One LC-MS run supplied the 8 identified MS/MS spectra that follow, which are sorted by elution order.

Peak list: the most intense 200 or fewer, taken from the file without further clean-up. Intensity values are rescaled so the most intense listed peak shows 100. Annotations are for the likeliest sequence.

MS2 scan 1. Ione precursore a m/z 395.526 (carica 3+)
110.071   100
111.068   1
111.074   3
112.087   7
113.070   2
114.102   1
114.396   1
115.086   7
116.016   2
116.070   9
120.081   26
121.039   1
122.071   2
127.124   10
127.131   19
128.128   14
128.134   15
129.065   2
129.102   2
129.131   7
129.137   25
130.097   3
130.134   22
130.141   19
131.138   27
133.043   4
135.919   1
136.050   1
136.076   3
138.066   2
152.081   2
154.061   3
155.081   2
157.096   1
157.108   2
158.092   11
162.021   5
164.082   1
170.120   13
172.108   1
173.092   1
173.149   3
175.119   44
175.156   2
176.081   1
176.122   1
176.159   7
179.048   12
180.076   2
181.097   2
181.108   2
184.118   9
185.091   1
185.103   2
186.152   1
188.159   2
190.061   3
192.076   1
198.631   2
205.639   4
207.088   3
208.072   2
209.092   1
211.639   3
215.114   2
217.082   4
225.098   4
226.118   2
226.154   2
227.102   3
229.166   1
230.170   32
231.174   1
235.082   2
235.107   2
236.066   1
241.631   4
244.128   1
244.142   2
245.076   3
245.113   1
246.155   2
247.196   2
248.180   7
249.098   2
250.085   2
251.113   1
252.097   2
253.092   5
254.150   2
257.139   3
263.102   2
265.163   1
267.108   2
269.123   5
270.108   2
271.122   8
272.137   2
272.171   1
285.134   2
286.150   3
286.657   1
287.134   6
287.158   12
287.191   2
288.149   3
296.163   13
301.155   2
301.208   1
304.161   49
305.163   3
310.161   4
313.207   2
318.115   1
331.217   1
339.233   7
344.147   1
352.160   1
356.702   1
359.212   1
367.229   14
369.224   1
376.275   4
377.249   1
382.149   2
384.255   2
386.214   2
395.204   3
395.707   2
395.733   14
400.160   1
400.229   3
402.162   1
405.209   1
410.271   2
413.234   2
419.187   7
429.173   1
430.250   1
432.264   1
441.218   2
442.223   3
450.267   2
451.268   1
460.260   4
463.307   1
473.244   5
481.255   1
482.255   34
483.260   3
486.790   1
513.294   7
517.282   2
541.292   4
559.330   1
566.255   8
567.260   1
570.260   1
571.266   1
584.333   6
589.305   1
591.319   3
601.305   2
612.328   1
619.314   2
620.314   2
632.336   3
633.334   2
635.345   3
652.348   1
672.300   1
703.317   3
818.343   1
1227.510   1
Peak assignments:
* 110.071 = immonium H
* 111.074 = immonium H M+1
* 112.087 = immonium R-NH3
* 120.081 = immonium F
* 127.124 = reporter ion
* 127.131 = reporter ion
* 128.128 = reporter ion
* 128.134 = reporter ion
* 129.131 = reporter ion
* 129.137 = reporter ion
* 130.134 = reporter ion
* 130.141 = reporter ion
* 131.138 = reporter ion
* 157.108 = y1-H2O
* 158.092 = y1-NH3
* 175.119 = y1
* 176.122 = y1 M+1
* 184.118 = b1(2+)
* 217.082 = internal DE-CO
* 225.098 = internal DH-CO
* 230.170 = intact tag
* 231.174 = intact tag M+1
* 235.107 = y5(3+)
* 241.631 = b2(2+)
* 245.076 = internal DE
* 253.092 = internal DH
* 257.139 = internal HF-CO
* 263.102 = internal FD
* 285.134 = internal HF
* 286.150 = y2-H2O
* 287.134 = y2-NH3
* 301.155 = b3-H2O(2+)
* 304.161 = y2
* 305.163 = y2 M+1
* 310.161 = b3(2+)
* 339.233 = a1
* 352.160 = y5(2+)
* 367.229 = b1
* 400.160 = internal DHF
* 402.162 = y3-NH3
* 419.187 = y3
* 482.255 = b2
* 483.260 = b2 M+1
* 566.255 = y4
* 567.260 = y4 M+1
* 591.319 = a3
* 601.305 = b3-H2O
* 619.314 = b3
* 620.314 = b3 M+1
* 703.317 = y5
* 818.343 = y6
Peptide call: [TMT6plex]-HDHFDER - 0.99
Modifications: a TMT 6/10/11-plex tag on the N-terminus
Calculated mass: 1183.5573 Da
Share of listed intensity explained: 64%
Backbone bonds with an ion: 6 of 6
Source protein: Serine/threonine-protein kinase LMTK2 (LMTK2, Q8IWU2)
Order not shown by the fragments: none

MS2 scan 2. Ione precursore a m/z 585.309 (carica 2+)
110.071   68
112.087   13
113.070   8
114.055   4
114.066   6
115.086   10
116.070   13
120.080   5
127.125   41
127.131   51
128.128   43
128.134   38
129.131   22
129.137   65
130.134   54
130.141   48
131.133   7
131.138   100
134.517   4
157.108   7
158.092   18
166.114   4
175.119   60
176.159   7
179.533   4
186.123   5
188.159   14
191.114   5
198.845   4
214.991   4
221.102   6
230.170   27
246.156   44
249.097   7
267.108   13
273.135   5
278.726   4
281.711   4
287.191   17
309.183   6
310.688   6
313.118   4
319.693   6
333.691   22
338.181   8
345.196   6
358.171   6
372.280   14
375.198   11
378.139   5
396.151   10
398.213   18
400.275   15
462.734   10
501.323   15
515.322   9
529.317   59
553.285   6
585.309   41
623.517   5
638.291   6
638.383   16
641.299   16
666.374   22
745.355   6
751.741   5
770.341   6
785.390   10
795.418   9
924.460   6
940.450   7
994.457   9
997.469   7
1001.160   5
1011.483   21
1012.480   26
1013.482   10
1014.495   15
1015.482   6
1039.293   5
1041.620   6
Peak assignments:
* 110.071 = immonium H
* 112.087 = immonium R-NH3
* 127.125 = reporter ion
* 127.131 = reporter ion
* 128.128 = reporter ion
* 128.134 = reporter ion
* 129.131 = reporter ion
* 129.137 = reporter ion
* 130.134 = reporter ion
* 130.141 = reporter ion
* 131.133 = reporter ion
* 131.138 = reporter ion
* 157.108 = y1-H2O
* 158.092 = y1-NH3
* 175.119 = y1
* 230.170 = intact tag
* 246.156 = y2
* 249.097 = internal EH-H2O
* 267.108 = internal EH
* 287.191 = b1
* 333.691 = b4(2+)
* 358.171 = y3-NH3
* 372.280 = a2
* 375.198 = y3
* 378.139 = internal EHE-H2O
* 396.151 = internal EHE
* 398.213 = b5(2+)
* 400.275 = b2
* 462.734 = b6(2+)
* 501.323 = a3
* 529.317 = b3
* 585.309 = prec(2+)
* 638.383 = a4
* 641.299 = y5
* 666.374 = b4
* 770.341 = y6
* 795.418 = b5
* 924.460 = b6
Peptide call: [TMT6plex]-GLEHEEAR - 0.99
Modifications: a TMT 6/10/11-plex tag on the N-terminus
Calculated mass: 1168.6039 Da
Share of listed intensity explained: 77%
Backbone bonds with an ion: 7 of 7
Source protein: Zinc finger protein with KRAB and SCAN domains 8 (ZKSCAN8, Q15776)
Order not shown by the fragments: none

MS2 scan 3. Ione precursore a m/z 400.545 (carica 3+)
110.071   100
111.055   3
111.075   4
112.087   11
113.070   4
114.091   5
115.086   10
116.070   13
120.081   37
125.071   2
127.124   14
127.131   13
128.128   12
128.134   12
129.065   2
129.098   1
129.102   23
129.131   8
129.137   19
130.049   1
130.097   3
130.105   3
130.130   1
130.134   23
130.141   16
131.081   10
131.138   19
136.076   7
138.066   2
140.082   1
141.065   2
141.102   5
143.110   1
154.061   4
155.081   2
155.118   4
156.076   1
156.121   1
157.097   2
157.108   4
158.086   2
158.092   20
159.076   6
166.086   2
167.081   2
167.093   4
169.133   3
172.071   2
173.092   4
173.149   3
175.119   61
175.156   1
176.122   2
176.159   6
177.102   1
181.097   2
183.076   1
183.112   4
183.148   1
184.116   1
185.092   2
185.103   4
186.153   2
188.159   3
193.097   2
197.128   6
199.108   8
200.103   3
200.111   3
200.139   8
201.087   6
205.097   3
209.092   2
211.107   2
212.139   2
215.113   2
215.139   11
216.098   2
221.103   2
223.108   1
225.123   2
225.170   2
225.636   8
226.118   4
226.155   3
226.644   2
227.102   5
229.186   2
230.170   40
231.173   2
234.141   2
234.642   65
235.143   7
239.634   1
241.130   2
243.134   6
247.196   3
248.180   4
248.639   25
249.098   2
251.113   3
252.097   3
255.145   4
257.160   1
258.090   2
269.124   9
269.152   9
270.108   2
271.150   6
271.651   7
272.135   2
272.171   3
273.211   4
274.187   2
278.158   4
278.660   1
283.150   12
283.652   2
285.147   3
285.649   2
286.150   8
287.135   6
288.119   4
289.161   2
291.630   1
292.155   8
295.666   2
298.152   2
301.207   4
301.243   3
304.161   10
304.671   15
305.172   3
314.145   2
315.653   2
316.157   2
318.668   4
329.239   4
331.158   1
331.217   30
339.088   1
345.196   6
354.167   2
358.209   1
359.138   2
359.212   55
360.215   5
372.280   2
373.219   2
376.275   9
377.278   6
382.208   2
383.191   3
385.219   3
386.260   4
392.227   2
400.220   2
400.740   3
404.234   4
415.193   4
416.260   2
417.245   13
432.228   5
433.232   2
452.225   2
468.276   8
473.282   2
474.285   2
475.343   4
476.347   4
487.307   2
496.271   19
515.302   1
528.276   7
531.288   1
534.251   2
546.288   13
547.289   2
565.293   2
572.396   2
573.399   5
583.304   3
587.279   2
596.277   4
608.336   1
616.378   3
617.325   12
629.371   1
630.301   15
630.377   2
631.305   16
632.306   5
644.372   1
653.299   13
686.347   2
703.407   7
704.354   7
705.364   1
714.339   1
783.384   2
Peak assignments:
* 110.071 = immonium H
* 111.075 = immonium H M+1
* 112.087 = immonium R-NH3
* 127.124 = reporter ion
* 127.131 = reporter ion
* 128.128 = reporter ion
* 128.134 = reporter ion
* 129.131 = reporter ion
* 129.137 = reporter ion
* 130.130 = reporter ion
* 130.134 = reporter ion
* 130.141 = reporter ion
* 131.081 = internal SA-CO
* 131.138 = reporter ion
* 141.065 = internal SA-H2O
* 157.108 = y1-H2O
* 158.092 = y1-NH3
* 159.076 = internal SA
* 173.092 = internal AE-CO
* 175.119 = y1
* 176.122 = y1 M+1
* 183.076 = internal AE-H2O
* 201.087 = internal AE
* 215.139 = internal EL-CO
* 225.123 = internal EL-H2O
* 230.170 = intact tag
* 231.173 = intact tag M+1
* 239.634 = b2-H2O(2+)
* 243.134 = internal EL
* 248.639 = b2(2+)
* 270.108 = internal SAE-H2O
* 283.150 = b3-H2O(2+)
* 283.652 = b3-H2O(2+) M+1
* 286.150 = y2-H2O
* 287.135 = y2-NH3
* 288.119 = internal SAE
* 292.155 = b3(2+)
* 304.161 = y2
* 318.668 = b4-H2O(2+)
* 331.217 = a1
* 359.212 = b1
* 360.215 = b1 M+1
* 383.191 = b5-H2O(2+)
* 417.245 = y3
* 468.276 = a2
* 496.271 = b2
* 528.276 = y4-H2O
* 546.288 = y4
* 547.289 = y4 M+1
* 565.293 = b3-H2O
* 583.304 = b3
* 617.325 = y5
* 686.347 = y6-H2O
* 704.354 = y6
* 705.364 = y6 M+1
* 783.384 = b5
Peptide call: [TMT6plex]-EHSAELER - 0.99
Modifications: a TMT 6/10/11-plex tag on the N-terminus
Calculated mass: 1198.6145 Da
Share of listed intensity explained: 53%
Backbone bonds with an ion: 7 of 7
Source protein: Centrosomal protein of 164 kDa (CEP164, Q9UPV0)
Order not shown by the fragments: none

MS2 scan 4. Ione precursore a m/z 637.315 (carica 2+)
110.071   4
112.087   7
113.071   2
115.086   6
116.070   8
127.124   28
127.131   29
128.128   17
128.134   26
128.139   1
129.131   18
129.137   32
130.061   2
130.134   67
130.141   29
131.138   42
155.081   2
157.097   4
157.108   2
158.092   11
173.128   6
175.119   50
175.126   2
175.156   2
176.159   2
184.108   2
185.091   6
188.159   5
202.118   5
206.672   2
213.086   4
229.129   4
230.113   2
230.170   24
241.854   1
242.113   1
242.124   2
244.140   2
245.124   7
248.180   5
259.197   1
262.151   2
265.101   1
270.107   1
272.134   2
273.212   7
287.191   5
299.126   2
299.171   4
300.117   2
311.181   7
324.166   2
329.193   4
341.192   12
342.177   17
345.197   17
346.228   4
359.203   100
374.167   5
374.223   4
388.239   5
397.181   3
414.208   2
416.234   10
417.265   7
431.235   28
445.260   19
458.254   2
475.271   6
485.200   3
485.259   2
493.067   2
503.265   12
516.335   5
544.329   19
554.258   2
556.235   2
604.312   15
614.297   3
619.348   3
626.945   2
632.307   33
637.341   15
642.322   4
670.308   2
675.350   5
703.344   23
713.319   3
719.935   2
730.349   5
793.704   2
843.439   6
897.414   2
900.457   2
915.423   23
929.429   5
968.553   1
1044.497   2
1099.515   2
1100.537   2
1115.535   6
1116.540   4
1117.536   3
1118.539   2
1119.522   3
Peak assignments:
* 112.087 = immonium R-NH3
* 127.124 = reporter ion
* 127.131 = reporter ion
* 128.128 = reporter ion
* 128.134 = reporter ion
* 128.139 = reporter ion
* 129.131 = reporter ion
* 129.137 = reporter ion
* 130.134 = reporter ion
* 130.141 = reporter ion
* 131.138 = reporter ion
* 157.097 = internal PS-CO
* 157.108 = y1-H2O
* 158.092 = y1-NH3
* 175.119 = y1
* 185.091 = internal PS
* 213.086 = internal PD
* 230.170 = intact tag
* 244.140 = y2-H2O
* 245.124 = y2-NH3
* 262.151 = y2
* 300.117 = internal DPS
* 341.192 = y3-H2O
* 342.177 = y3-NH3
* 345.197 = b1
* 359.203 = y3
* 388.239 = a2
* 416.234 = b2
* 475.271 = a3
* 485.259 = b3-H2O
* 503.265 = b3
* 554.258 = y5-NH3
* 604.312 = a4
* 614.297 = b4-H2O
* 632.307 = b4
* 642.322 = y6
* 675.350 = a5
* 703.344 = b5
* 897.414 = b7-H2O
* 915.423 = b7
* 929.429 = y9
* 1099.515 = b9
Peptide call: [TMT6plex]-DASEAPDPSR - 0.99
Modifications: a TMT 6/10/11-plex tag on the N-terminus
Calculated mass: 1272.6149 Da
Share of listed intensity explained: 73%
Backbone bonds with an ion: 8 of 9
Source protein: Transcription elongation factor A protein 2 (TCEA2, Q15560)
Order not shown by the fragments: P6-D7

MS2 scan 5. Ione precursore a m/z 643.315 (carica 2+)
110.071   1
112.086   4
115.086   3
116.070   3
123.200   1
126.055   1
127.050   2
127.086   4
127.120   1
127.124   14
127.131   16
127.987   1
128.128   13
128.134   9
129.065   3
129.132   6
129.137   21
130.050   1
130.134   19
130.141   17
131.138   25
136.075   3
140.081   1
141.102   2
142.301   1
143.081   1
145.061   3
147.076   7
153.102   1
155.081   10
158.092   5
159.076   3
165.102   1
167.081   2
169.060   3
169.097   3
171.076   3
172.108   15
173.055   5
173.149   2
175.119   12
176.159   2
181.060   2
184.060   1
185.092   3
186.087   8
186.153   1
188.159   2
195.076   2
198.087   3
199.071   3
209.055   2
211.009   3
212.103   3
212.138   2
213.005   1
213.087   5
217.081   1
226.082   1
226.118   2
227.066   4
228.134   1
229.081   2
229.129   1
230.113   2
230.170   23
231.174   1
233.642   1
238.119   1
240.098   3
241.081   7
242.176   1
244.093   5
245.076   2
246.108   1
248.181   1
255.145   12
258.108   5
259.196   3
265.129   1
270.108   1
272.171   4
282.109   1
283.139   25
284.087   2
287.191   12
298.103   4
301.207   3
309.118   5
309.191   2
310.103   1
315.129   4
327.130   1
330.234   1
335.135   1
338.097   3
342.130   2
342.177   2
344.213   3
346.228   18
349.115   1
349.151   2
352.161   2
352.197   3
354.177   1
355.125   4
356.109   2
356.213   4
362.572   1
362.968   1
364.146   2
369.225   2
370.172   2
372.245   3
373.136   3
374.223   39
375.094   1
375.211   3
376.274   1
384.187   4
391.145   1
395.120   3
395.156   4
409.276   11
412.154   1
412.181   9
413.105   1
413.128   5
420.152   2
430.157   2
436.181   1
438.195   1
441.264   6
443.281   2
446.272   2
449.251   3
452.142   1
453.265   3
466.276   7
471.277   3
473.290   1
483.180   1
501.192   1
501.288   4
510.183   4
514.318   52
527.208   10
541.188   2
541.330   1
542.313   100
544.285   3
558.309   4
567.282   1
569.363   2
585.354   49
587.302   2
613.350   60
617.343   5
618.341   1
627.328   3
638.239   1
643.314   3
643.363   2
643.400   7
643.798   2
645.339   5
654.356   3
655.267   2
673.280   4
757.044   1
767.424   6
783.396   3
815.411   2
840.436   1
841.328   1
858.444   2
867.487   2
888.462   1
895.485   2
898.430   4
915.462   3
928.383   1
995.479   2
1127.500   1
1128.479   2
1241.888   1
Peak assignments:
* 127.120 = reporter ion
* 127.124 = reporter ion
* 127.131 = reporter ion
* 128.128 = reporter ion
* 128.134 = reporter ion
* 129.065 = y2-H2O
* 129.132 = reporter ion
* 129.137 = reporter ion
* 130.134 = reporter ion
* 130.141 = reporter ion
* 131.138 = reporter ion
* 147.076 = y2
* 226.118 = internal APG
* 230.170 = intact tag
* 231.174 = intact tag M+1
* 244.093 = y3-H2O
* 259.196 = a1
* 283.139 = internal PGQ
* 287.191 = b1
* 315.129 = internal GQE
* 346.228 = a2
* 354.177 = internal APGQ
* 356.213 = b2-H2O
* 373.136 = y4-H2O
* 374.223 = b2
* 391.145 = y4
* 412.181 = internal PGQE
* 430.157 = internal GQED
* 443.281 = a3
* 453.265 = b3-H2O
* 471.277 = b3
* 501.192 = y5-H2O
* 514.318 = a4
* 527.208 = internal PGQED
* 542.313 = b4
* 585.354 = a5
* 613.350 = b5
* 643.314 = prec(2+)
* 655.267 = y7-H2O
* 673.280 = y7
* 767.424 = b7
* 867.487 = a8
* 895.485 = b8
Peptide call: [TMT6plex]-GSPAAPGQEDGA - 0.99
Modifications: a TMT 6/10/11-plex tag on the N-terminus
Calculated mass: 1284.6149 Da
Share of listed intensity explained: 61%
Backbone bonds with an ion: 8 of 11
Source protein: Tyrosine-protein kinase receptor UFO (AXL, P30530)
Order not shown by the fragments: P6-G7, E9-D10, G11-A12

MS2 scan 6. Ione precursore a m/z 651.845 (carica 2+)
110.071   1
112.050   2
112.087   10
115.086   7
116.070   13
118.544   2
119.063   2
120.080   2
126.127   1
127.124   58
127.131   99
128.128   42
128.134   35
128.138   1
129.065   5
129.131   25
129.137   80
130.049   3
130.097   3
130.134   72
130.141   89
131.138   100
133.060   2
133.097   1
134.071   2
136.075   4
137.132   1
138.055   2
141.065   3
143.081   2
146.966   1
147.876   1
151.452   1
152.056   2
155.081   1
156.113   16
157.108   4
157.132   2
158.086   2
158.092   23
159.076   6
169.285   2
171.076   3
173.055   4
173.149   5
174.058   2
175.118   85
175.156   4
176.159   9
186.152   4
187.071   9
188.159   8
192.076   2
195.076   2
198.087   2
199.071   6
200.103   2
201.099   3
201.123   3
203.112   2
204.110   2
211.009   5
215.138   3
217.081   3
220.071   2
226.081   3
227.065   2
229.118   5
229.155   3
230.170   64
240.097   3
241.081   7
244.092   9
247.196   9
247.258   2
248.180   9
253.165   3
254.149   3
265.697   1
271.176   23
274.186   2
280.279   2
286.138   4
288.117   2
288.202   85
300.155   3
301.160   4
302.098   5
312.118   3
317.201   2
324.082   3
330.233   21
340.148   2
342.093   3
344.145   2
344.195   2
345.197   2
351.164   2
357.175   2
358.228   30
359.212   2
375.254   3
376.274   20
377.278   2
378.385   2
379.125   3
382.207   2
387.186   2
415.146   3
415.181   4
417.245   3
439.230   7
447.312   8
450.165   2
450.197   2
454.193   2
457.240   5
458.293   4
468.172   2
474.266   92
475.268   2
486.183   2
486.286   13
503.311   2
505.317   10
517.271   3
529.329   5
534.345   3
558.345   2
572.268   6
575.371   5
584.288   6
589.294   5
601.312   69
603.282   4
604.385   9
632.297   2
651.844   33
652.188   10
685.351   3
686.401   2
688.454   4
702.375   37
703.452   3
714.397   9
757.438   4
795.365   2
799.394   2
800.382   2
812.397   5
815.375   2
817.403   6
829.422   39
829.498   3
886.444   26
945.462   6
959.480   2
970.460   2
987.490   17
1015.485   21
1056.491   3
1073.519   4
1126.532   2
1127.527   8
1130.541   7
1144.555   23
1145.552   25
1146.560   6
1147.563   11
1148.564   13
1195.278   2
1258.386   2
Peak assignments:
* 112.087 = immonium R-NH3
* 126.127 = reporter ion
* 127.124 = reporter ion
* 127.131 = reporter ion
* 128.128 = reporter ion
* 128.134 = reporter ion
* 128.138 = reporter ion
* 129.131 = reporter ion
* 129.137 = reporter ion
* 130.134 = reporter ion
* 130.141 = reporter ion
* 131.138 = reporter ion
* 157.108 = y1-H2O
* 158.092 = y1-NH3
* 159.076 = internal GE-CO
* 173.055 = internal DG
* 175.118 = y1
* 187.071 = internal GE
* 201.123 = internal DL-CO
* 229.118 = internal DL
* 230.170 = intact tag
* 244.092 = internal QD
* 271.176 = y2-NH3
* 286.138 = internal LDG
* 288.202 = y2
* 300.155 = internal GEL
* 302.098 = internal DGE
* 330.233 = a1
* 344.145 = internal DLD
* 357.175 = internal QDL
* 358.228 = b1
* 415.181 = internal LDGE
* 417.245 = y3
* 457.240 = y4-NH3
* 458.293 = a2
* 474.266 = y4
* 475.268 = y4 M+1
* 486.286 = b2
* 572.268 = y5-NH3
* 584.288 = b3-NH3
* 589.294 = y5
* 601.312 = b3
* 651.844 = prec(2+)
* 685.351 = y6-NH3
* 686.401 = a4
* 702.375 = y6
* 714.397 = b4
* 799.394 = y7-H2O
* 800.382 = y7-NH3
* 812.397 = b5-NH3
* 817.403 = y7
* 829.422 = b5
* 886.444 = b6
* 945.462 = y8
* 987.490 = a7
* 1015.485 = b7
Peptide call: [TMT6plex]-QQDLDGELR - 0.99
Modifications: a TMT 6/10/11-plex tag on the N-terminus
Calculated mass: 1301.6778 Da
Share of listed intensity explained: 75%
Backbone bonds with an ion: 8 of 8
Source protein: Cell division cycle 5-like protein (CDC5L, Q99459)
Order not shown by the fragments: none

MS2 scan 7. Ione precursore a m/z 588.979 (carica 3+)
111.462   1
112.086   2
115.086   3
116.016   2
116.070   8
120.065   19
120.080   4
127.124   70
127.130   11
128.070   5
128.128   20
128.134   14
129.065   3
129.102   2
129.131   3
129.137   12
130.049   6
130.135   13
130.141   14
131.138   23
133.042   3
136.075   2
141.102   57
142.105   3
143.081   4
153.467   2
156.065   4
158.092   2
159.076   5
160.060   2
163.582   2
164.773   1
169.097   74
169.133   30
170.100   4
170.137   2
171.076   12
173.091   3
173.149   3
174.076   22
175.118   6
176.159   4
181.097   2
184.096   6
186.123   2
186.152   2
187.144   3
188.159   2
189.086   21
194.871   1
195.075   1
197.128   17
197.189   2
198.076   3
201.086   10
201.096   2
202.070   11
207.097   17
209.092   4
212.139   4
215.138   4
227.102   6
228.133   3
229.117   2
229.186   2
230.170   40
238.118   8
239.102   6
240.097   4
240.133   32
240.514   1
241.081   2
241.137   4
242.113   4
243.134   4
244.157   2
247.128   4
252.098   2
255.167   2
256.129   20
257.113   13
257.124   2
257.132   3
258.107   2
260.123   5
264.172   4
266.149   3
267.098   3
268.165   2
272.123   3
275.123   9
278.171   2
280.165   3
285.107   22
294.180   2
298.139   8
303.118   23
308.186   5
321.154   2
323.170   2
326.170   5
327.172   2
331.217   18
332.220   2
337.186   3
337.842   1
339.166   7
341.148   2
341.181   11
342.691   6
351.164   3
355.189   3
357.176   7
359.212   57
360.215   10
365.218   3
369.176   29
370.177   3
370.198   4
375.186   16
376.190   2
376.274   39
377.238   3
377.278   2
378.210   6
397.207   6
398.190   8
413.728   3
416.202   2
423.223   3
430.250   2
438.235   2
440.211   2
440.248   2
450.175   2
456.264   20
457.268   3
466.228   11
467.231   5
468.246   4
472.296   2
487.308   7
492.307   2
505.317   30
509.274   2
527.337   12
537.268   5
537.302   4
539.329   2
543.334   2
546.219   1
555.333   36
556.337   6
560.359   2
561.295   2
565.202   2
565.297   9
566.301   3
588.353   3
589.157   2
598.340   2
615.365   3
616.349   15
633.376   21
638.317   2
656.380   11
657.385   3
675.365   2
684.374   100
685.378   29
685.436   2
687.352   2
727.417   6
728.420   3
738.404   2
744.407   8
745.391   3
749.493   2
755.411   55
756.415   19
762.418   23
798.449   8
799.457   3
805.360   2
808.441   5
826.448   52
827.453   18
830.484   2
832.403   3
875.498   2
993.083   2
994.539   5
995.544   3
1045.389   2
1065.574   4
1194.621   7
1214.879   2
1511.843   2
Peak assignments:
* 120.065 = y1
* 127.124 = reporter ion
* 127.130 = reporter ion
* 128.128 = reporter ion
* 128.134 = reporter ion
* 129.131 = reporter ion
* 129.137 = reporter ion
* 130.135 = reporter ion
* 130.141 = reporter ion
* 131.138 = reporter ion
* 189.086 = y2-H2O
* 207.097 = y2
* 230.170 = intact tag
* 238.118 = internal PAS-H2O
* 240.133 = internal AAP
* 241.137 = internal AAP M+1
* 256.129 = internal PAS
* 257.132 = internal PAS M+1
* 260.123 = y3-H2O
* 268.165 = internal VPA
* 272.123 = internal EAA
* 294.180 = internal PVP
* 298.139 = internal AEP
* 326.170 = internal PVE
* 327.172 = internal PVE M+1
* 331.217 = a1
* 332.220 = a1 M+1
* 357.176 = y4-H2O
* 359.212 = b1
* 360.215 = b1 M+1
* 365.218 = internal PVPA
* 369.176 = internal EAAP
* 370.177 = internal EAAP M+1
* 375.186 = y4
* 376.190 = y4 M+1
* 397.207 = internal PVEA
* 423.223 = internal EPVP
* 456.264 = b2
* 457.268 = b2 M+1
* 466.228 = internal PAAEP
* 467.231 = internal PAAEP M+1
* 468.246 = internal PVEAA
* 527.337 = a3
* 555.333 = b3
* 556.337 = b3 M+1
* 565.297 = internal PVEAAP
* 566.301 = internal PVEAAP M+1
* 656.380 = a4
* 657.385 = a4 M+1
* 684.374 = b4
* 685.378 = b4 M+1
* 727.417 = a5
* 728.420 = a5 M+1
* 755.411 = b5
* 756.415 = b5 M+1
* 798.449 = a6
* 799.457 = a6 M+1
* 808.441 = b6-H2O
* 826.448 = b6
* 827.453 = b6 M+1
* 994.539 = b8
* 995.544 = b8 M+1
* 1065.574 = b9
* 1194.621 = b10
Peptide call: [TMT6plex]-EPVEAAPAAEPVPAST - 0.99
Modifications: a TMT 6/10/11-plex tag on the N-terminus
Calculated mass: 1763.9144 Da
Share of listed intensity explained: 55%
Backbone bonds with an ion: 12 of 15
Source protein: ATP-dependent Clp protease proteolytic subunit, mitochondrial (CLPP, Q16740)
Order not shown by the fragments: P7-A8, P11-V12, P13-A14

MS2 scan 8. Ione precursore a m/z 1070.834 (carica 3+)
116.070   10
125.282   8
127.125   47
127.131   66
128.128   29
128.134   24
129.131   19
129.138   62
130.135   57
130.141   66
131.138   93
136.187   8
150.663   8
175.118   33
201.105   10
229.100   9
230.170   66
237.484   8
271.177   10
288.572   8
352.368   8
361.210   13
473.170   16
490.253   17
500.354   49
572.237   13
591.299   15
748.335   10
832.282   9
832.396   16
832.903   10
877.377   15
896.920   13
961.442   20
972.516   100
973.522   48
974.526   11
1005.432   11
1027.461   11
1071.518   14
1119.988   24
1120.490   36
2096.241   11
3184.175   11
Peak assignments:
* 127.125 = reporter ion
* 127.131 = reporter ion
* 128.128 = reporter ion
* 128.134 = reporter ion
* 129.131 = reporter ion
* 129.138 = reporter ion
* 130.135 = reporter ion
* 130.141 = reporter ion
* 131.138 = reporter ion
* 175.118 = y1
* 201.105 = internal PM-CO
* 229.100 = internal PM
* 230.170 = intact tag
* 271.177 = y2-NH3
* 361.210 = b1
* 473.170 = internal DPME
* 490.253 = b2
* 500.354 = y4
* 572.237 = internal PMEDV
* 591.299 = a3
* 748.335 = b4
* 832.396 = b11(2+)
* 832.903 = b11(2+) M+1
* 877.377 = b5
* 896.920 = b12(2+)
* 961.442 = b13(2+)
* 972.516 = y8
* 973.522 = y8 M+1
* 974.526 = y8 M+2
* 1005.432 = b7
* 1119.988 = b16(2+)
* 1120.490 = b16(2+) M+1
Peptide call: [TMT6plex]-MEEEEGAK[TMT6plex]GEDEEMADPMEDVIIR - 0.90
Modifications: a TMT 6/10/11-plex tag on the N-terminus and a TMT 6/10/11-plex tag on K8
Calculated mass: 3209.4820 Da
Share of listed intensity explained: 90%
Backbone bonds with an ion: 11 of 23
Source protein: RRP12-like protein (RRP12, Q5JTH9)
Order not shown by the fragments: G6-A7, K8-D11, M14-D16, P17-D20, V21-I23

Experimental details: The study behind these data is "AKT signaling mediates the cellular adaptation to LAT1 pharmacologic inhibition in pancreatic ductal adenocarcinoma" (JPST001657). Sampled organism(s): Homo sapiens. The sample was digested using trypsin. The spectra were recorded on Q Exactive.